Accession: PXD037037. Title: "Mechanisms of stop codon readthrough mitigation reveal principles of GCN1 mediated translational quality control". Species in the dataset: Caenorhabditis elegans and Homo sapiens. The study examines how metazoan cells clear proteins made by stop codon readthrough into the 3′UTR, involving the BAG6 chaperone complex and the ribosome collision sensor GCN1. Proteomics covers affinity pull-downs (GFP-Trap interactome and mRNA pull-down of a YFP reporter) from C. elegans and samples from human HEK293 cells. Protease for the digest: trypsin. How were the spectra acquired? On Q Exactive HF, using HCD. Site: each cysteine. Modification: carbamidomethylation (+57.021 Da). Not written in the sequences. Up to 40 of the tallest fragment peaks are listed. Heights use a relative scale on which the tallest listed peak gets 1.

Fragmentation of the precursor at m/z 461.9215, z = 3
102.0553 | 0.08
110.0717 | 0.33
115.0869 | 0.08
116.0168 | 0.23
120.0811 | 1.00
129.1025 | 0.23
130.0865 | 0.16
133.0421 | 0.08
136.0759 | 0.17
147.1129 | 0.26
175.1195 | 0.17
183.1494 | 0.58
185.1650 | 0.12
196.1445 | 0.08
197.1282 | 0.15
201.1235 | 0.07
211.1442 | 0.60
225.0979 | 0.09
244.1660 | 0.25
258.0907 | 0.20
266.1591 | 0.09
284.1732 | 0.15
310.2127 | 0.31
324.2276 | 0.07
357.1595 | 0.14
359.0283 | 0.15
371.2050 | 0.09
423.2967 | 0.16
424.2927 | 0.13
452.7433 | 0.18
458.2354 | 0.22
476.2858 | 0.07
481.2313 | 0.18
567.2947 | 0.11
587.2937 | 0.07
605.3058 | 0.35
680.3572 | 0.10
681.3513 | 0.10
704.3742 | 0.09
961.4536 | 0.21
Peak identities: 147.11 = y1 +K, 284.17 = y2 +H, 371.21 = y3 +S, 458.24 = y4 +S, 605.31 = y5 +F, 704.37 = y6 +V, 961.45 = y8 +PC, 481.23 = y8^2, 211.14 = b2 +IP, 324.23 = b3 +I, 423.30 = b4 +V, 129.10 = y1-18, 130.09 = y1-17, 266.16 = y2-18, 587.29 = y5-18, 183.15 = a2, 197.13 = internal VP, 225.10 = internal SH, 258.09 = internal PC, 310.21 = internal PIV, 357.16 = internal VPC, 567.29 = internal PIVPC, 110.07 = immonium H, 120.08 = immonium F, 133.04 = immonium C(cam)
Best hit: IPIVPCVFSSHK - very strong
Modified residues: only the fixed ones | Formula: C64H102N16O16S | Share of listed intensity explained: 75% | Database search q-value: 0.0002 | Protein: Putative 1-acyl-sn-glycerol-3-phosphate acyltransferase acl-1 (acl-1, Q93841) | Residues: 193-204 | Protein's organism: Caenorhabditis elegans